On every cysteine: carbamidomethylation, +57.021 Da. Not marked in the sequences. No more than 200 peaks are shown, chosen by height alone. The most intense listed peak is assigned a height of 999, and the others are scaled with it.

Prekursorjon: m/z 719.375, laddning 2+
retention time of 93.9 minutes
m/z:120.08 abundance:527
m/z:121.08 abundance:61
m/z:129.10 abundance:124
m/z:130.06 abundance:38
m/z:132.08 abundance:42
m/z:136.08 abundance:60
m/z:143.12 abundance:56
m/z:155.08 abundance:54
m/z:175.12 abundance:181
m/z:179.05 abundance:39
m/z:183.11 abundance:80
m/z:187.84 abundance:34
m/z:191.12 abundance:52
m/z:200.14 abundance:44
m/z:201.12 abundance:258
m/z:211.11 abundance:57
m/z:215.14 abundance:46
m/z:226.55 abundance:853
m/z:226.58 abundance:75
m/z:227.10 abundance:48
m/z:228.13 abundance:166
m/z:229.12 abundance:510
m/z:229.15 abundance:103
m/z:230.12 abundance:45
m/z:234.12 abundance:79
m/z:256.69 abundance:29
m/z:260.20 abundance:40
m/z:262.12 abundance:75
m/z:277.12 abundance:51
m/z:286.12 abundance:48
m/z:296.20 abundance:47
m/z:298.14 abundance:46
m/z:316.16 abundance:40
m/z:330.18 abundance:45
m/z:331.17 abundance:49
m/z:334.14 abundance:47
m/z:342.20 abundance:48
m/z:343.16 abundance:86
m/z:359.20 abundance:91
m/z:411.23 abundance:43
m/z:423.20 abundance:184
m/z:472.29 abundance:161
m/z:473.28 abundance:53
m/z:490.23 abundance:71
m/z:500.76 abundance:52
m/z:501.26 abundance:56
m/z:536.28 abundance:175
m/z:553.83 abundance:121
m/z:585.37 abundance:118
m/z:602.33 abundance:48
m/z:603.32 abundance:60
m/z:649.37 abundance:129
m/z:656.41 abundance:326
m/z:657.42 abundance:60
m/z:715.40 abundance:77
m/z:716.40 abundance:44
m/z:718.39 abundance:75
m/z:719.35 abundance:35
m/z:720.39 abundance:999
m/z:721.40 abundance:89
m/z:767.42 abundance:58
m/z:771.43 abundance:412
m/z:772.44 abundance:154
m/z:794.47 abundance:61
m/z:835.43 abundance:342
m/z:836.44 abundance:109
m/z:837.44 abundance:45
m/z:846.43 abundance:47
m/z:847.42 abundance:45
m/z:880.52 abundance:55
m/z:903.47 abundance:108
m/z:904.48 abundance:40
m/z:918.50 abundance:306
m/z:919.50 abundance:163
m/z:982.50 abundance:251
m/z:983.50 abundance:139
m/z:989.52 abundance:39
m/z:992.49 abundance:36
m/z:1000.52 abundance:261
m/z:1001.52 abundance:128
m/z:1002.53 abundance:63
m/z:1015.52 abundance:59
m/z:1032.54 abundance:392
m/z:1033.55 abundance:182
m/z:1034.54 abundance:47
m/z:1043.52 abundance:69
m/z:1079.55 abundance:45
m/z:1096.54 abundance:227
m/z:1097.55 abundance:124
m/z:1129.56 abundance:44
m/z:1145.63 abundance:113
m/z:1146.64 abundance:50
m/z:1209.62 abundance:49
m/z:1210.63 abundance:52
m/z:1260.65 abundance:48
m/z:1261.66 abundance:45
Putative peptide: IDINFDALITM(ox)R, probability 0.99
PTMs: oxidation on M11 | Monoisotopic mass: 1436.7334 Da | Intensity explained: 52%
Matched peaks: 175.12 -> y1 | 423.20 -> y3 | 536.28 -> y4 | 649.37 -> y5 | 835.43 -> y7 | 982.50 -> y8 | 1096.54 -> y9 | 1209.62 -> y10 | 229.12 -> b2 | 342.20 -> b3 | 603.32 -> b5 | 359.20 -> y3-CH4SO | 472.29 -> y4-CH4SO | 585.37 -> y5-CH4SO | 656.41 -> y6-CH4SO | 771.43 -> y7-CH4SO | 918.50 -> y8-CH4SO | 1032.54 -> y9-CH4SO | 1145.63 -> y10-CH4SO | 211.11 -> b2-H2O | 201.12 -> a2 | 343.16 -> int DIN | 120.08 -> imm. F | 121.08 -> imm. F iso1 | 230.12 -> b2 iso1 | 657.42 -> y6-CH4SO iso1 | 772.44 -> y7-CH4SO iso1 | 836.44 -> y7 iso1 | 837.44 -> y7 iso2 | 919.50 -> y8-CH4SO iso1 | 983.50 -> y8 iso1 | 1033.55 -> y9-CH4SO iso1 | 1146.64 -> y10-CH4SO iso1 | 1210.63 -> y10 iso1
Further peaks fit a co-eluting peptide: GIKPEIEIFEPGMIENALR/3 at m/z 719.39, with 473.28 -> y4 | 602.33 -> y5 | 767.42 -> b7 | 903.47 -> y8 | 1000.52 -> y9 | 1129.56 -> y10

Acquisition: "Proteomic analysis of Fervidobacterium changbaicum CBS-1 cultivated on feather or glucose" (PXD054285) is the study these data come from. Organism(s): Fervidobacterium changbaicum. The proteins had been digested by trypsin. Instrument: Orbitrap Exploris 480.